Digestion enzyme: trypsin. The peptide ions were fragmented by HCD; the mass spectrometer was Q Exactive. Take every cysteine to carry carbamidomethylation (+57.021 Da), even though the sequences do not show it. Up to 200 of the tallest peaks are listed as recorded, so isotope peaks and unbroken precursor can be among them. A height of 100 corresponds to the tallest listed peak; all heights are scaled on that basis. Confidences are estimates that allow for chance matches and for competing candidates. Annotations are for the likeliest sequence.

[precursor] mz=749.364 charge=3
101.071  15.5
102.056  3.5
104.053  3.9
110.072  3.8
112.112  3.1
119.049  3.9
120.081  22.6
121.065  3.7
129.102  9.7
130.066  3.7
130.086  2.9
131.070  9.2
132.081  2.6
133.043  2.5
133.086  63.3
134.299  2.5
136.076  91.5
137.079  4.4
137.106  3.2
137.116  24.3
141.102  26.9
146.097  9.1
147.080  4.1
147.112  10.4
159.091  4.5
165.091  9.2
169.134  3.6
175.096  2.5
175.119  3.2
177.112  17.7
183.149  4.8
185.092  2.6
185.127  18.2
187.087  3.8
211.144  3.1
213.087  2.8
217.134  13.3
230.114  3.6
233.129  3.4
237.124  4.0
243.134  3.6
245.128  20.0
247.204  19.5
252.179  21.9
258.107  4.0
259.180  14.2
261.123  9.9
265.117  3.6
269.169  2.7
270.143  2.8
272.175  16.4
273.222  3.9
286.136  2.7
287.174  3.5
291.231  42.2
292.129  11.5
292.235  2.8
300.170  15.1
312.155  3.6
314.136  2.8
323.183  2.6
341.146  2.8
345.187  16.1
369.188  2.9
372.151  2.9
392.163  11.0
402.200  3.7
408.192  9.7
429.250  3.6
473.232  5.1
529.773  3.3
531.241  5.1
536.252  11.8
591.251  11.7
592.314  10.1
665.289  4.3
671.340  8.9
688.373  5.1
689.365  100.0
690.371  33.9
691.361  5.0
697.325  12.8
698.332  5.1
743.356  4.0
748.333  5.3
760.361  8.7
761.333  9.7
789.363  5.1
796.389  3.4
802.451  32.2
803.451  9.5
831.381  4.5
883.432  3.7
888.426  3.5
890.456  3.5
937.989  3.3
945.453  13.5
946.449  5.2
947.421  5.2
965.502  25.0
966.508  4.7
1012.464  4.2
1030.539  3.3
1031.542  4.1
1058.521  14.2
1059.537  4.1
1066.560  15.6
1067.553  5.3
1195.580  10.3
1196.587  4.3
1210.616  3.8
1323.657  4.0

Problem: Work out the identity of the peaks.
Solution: [(101.07, "immonium Q"), (102.06, "immonium E"), (104.05, "immonium M"), (120.08, "immonium F"), (136.08, "immonium Y"), (137.08, "immonium Y isotope"), (159.09, "immonium W"), (185.13, "y1"), (272.18, "a2"), (300.17, "b2"), (314.14, "internal SEP"), (345.19, "y5++"), (369.19, "b3-H2O"), (392.16, "internal PYM"), (408.19, "internal PFY"), (429.25, "y3"), (536.25, "internal PFYQ"), (592.31, "y4"), (665.29, "internal PFYQE"), (689.37, "y5"), (690.37, "y5 isotope"), (743.36, "precursor-H2O+++"), (760.36, "b6"), (802.45, "y6"), (803.45, "y6 isotope"), (1066.56, "y8"), (1323.66, "y10")]

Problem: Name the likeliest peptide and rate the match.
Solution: IWSEPFYQETYLPYMIR(+10)
P(correct): 0.99

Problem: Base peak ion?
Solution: m/z 689.365, ion y5, the last 5 residues (PYMIR), charge 1+.